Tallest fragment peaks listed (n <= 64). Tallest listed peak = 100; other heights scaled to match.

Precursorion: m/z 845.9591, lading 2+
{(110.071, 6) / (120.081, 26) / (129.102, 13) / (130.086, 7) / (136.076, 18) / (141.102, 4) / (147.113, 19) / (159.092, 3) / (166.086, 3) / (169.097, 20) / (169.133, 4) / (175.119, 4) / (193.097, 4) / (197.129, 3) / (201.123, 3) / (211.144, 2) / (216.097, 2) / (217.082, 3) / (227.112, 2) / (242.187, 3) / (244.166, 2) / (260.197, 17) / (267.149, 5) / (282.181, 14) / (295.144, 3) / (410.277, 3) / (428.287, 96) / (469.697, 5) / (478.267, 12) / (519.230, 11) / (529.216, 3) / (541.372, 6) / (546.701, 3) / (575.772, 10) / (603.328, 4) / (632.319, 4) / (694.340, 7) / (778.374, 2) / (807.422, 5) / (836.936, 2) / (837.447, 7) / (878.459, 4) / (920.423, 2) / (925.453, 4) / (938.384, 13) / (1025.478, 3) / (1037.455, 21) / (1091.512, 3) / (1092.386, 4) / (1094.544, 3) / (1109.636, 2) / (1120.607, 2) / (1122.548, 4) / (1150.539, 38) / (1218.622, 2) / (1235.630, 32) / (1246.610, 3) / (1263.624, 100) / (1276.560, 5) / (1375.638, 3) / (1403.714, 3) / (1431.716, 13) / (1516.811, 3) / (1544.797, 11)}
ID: RFGLEGC[+45.9877]EVLIPALK
Estimated confidence: 0.99
Molecular formula: C76H127N19O20S2 | Calculated mass: 1689.8946 Da | Error: +5.3 ppm | Intensity explained: 79% | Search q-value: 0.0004 | From protein: 2-oxoglutarate dehydrogenase complex component E1 (Ogdh, Q5XI78) | Residues: 277-291 | Taxon: Rattus norvegicus | Observed mass: 1689.904 Da | Stretches of unproven order: R1-E5, G6-E8, P12-A13
Fragment ions:
- 147.113: y1+ +K
- 260.197: y2+ +L
- 428.287: y4+ +PA
- 541.372: y5+ +I
- 603.328: b5+
- 938.384: b8+ +GC[+45.9877]E
- 469.697: b8++
- 1037.455: b9+ +V
- 519.230: b9++
- 1150.539: b10+ +L
- 575.772: b10++
- 1263.624: b11+ +I
- 632.319: b11++
- 1431.716: b13+ +PA
- 1544.797: b14+ +L
- 129.102: y1-H2O+
- 130.086: y1-NH3+
- 242.187: y2-H2O+
- 410.277: y4-H2O+
- 1122.548: a10+
- 1235.630: a11+
- 1403.714: a13+
- 1516.811: a14+
- 837.447: p-NH3++
- 141.102: internal-PA-CO
- 169.097: internal-PA
- 211.144: internal-IP
- 282.181: internal-IPA
- 120.081: F immonium

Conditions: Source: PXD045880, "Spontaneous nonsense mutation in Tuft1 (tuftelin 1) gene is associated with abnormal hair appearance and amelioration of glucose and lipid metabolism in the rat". The sample was prepared from Rattus norvegicus. Sample conditions: strain: BXH6 recombinant inbred; material: liver; genotype: Tuft1 nonsense mutant. Proteins were cut into peptides with trypsin. Mass spectrometer Orbitrap Exploris 480, fragmentation HCD.